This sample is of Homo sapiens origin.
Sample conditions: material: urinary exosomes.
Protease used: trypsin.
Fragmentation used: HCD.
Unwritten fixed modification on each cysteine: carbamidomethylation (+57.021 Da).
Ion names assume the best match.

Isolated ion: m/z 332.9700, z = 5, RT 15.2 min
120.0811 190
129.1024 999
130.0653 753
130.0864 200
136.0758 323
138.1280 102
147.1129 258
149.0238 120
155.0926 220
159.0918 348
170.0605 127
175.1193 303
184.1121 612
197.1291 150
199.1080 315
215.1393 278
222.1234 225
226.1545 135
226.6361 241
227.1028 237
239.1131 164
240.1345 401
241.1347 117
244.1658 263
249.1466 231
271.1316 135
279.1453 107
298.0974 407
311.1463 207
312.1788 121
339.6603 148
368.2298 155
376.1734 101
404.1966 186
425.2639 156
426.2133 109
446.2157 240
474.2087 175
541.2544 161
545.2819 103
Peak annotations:
147.1129 → y1 +K
244.1658 → y2 +P
404.1966 → y3 +C
541.2544 → y4 +H
271.1316 → y4++
339.6603 → y5++ +H
129.1024 → y1-H2O
130.0864 → y1-NH3
226.1545 → y2-H2O
240.1345 → b2-H2O
426.2133 → b3-H2O
376.1734 → internal-THH
159.0918 → W immonium
Assignment: EKWVPEITHHCPK, probable, 90%
Calculated mass: 1659.8191 Da; Taxon: Homo sapiens